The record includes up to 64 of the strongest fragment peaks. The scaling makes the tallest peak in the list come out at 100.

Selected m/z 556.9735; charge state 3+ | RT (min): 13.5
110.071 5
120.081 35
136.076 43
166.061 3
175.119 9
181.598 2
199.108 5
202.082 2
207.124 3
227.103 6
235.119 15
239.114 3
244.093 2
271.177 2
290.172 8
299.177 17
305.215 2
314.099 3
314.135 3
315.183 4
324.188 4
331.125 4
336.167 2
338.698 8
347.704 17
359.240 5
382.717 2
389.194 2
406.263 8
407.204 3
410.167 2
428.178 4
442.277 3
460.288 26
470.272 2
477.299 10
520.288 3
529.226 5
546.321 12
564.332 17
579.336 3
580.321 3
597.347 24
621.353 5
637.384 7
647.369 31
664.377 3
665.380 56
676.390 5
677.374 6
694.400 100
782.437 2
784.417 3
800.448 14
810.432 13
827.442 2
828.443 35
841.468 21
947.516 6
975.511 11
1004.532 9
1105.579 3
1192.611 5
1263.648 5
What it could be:
1) [TMTpro]-TASTYFPHTAIR (99%)
Modifications: a TMTpro tag on the N-terminus | Chemical formula: C70[13C]7H118N18[15N]2O21 | Intensity explained: 90% | Cleavages seen: 10 of 11 | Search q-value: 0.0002 | Residues whose order the peaks leave open: A10-I11
Fragment annotation: {"110.07": "imm(H)", "120.08": "imm(F)", "136.08": "imm(Y)", "175.12": "y1", "207.12": "internal PH-CO", "235.12": "internal PH", "239.11": "internal HT", "271.18": "y2-NH3", "290.17": "y5-H2O++", "299.18": "y5++", "305.22": "tag ion", "336.17": "internal PHT", "338.70": "y6-H2O++", "347.70": "y6++", "359.24": "y3", "406.26": "b1", "407.20": "internal PHTA", "442.28": "y4-H2O", "460.29": "y4", "477.30": "b2", "520.29": "internal PHTAI", "546.32": "b3-H2O", "564.33": "b3", "579.34": "y5-H2O", "580.32": "y5-NH3", "597.35": "y5", "637.38": "a4", "647.37": "b4-H2O", "665.38": "b4", "676.39": "y6-H2O", "677.37": "y6-NH3", "694.40": "y6", "800.45": "a5", "810.43": "b5-H2O", "828.44": "b5", "841.47": "y7", "947.52": "a6", "975.51": "b6", "1004.53": "y8", "1105.58": "y9", "1192.61": "y10", "1263.65": "y11"}

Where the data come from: Sampled organism(s): Mus musculus. Recorded for this sample: multiplex: pooled TMTpro-16plex channels of mixed experimental conditions. The peptides come from proteins digested with trypsin. The spectra come from Orbitrap Eclipse, and fragmentation was by HCD.